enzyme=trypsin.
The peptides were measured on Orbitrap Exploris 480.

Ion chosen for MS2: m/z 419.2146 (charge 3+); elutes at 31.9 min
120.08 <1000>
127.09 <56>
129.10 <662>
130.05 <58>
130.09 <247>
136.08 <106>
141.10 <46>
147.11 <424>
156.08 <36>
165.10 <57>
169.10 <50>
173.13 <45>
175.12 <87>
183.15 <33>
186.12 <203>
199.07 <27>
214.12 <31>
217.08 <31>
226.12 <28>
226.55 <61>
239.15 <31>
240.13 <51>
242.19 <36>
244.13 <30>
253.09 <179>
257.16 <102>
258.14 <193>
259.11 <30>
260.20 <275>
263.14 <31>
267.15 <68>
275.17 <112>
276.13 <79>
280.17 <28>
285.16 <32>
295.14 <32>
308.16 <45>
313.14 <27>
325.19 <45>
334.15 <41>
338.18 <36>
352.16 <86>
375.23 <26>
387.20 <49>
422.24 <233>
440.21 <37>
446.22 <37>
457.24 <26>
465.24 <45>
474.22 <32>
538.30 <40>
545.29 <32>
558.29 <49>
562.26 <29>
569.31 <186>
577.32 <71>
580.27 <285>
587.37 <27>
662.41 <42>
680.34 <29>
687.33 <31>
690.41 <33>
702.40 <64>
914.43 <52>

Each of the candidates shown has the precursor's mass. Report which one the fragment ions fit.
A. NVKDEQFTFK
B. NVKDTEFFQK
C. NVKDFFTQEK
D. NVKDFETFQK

B, namely NVKDTEFFQK.

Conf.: 0.99
Peak annotations:
imm F: 120.08
y1-H2O: 129.10
y1-NH3: 130.09
y1: 147.11
a2: 186.12
internal DT-H2O: 199.07
b2: 214.12
internal DT: 217.08
internal KD: 244.13
y2-H2O: 257.16
y2-NH3: 258.14
internal FF-CO: 267.15
y2: 275.17
internal FQ: 276.13
y4^2: 285.16
internal FF: 295.14
b3-NH3: 325.19
y3: 422.24
b4-NH3: 440.21
b4: 457.24
b5: 558.29
y4: 569.31
y5-H2O: 680.34
b6: 687.33
y7: 914.43